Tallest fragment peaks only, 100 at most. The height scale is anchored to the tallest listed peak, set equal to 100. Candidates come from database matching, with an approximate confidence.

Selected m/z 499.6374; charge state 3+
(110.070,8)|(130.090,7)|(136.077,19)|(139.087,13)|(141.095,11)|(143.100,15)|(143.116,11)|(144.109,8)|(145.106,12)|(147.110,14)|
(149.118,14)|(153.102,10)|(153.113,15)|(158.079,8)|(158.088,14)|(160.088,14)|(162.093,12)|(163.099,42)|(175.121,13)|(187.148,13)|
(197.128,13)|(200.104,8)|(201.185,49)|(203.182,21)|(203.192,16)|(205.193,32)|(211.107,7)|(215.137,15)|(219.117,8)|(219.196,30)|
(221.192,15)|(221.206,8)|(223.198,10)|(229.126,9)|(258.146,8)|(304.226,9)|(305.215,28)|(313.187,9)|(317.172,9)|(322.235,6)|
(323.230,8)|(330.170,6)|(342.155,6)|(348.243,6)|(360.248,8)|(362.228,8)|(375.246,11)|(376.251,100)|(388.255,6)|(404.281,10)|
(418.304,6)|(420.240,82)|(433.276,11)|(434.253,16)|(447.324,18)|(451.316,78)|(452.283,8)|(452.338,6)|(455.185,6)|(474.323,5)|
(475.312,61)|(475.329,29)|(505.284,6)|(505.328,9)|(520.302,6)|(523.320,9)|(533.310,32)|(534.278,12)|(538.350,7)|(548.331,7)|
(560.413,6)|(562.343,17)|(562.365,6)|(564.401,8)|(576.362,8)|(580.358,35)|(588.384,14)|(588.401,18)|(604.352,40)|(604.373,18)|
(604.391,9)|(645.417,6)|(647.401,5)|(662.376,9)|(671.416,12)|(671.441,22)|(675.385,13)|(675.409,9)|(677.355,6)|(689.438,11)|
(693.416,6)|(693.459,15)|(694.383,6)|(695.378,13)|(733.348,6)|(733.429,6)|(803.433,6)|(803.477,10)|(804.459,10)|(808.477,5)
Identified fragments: 376.251 is b1+, 451.316 is y1+, 475.312 is b2+, 580.358 is y2+, 671.441 is b4-H2O+, 588.401 is b3+, 447.324 is a2+, 562.343 is y2-H2O+, 695.378 is y3+, 689.438 is b4+, 560.413 is a3+, 808.477 is y4+
Shortlist:
- [+304.2054]-AVLTIDEK[+304.2054] - 0.99
PTMs: an iTRAQ 8-plex tag on the N-terminus and an iTRAQ 8-plex tag on K8; Formula: C53[13C]14H117N15[15N]2O20; Calculated monoisotopic mass: 1495.9071 Da; Error: -11.2 ppm; Matched intensity: 25%; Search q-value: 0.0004; Protein's organism: Felis catus

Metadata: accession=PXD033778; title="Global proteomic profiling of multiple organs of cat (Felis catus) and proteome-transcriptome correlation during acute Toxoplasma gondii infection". Derived from Felis catus. Cleavage enzyme: trypsin. The instrument used was TripleTOF 5600.